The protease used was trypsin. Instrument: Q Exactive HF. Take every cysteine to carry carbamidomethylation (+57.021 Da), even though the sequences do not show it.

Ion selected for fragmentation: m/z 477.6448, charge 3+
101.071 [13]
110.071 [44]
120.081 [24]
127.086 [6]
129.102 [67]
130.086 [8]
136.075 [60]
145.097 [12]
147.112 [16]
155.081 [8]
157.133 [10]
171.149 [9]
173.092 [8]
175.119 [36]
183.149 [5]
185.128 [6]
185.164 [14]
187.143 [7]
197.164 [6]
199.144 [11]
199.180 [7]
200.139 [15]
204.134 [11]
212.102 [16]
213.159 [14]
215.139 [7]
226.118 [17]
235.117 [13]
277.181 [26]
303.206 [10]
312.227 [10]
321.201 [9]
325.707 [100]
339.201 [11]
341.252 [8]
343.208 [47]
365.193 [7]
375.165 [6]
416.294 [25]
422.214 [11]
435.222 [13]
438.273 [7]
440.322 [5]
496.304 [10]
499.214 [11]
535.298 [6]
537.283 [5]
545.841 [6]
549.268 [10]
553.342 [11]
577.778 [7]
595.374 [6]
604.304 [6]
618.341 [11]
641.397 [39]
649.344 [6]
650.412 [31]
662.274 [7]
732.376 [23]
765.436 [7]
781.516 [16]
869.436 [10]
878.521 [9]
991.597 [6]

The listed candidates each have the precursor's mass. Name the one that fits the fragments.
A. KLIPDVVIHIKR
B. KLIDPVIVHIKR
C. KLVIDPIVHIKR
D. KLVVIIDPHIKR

D fits best.

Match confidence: 0.99
Interpreted peaks: 325.707 y(5)^2, 110.071 imm. H, 175.119 y(1), 650.412 y(5), 277.181 y(4)^2, 416.294 y(3), 781.516 b(7), 200.139 y(3)-NH3^2, 312.227 int LVV, 496.304 y(8)^2, 878.521 y(7), 341.252 b(3), 765.436 y(6), 545.841 y(9)^2, 595.374 y(10)^2, 991.597 y(8), 440.322 b(4)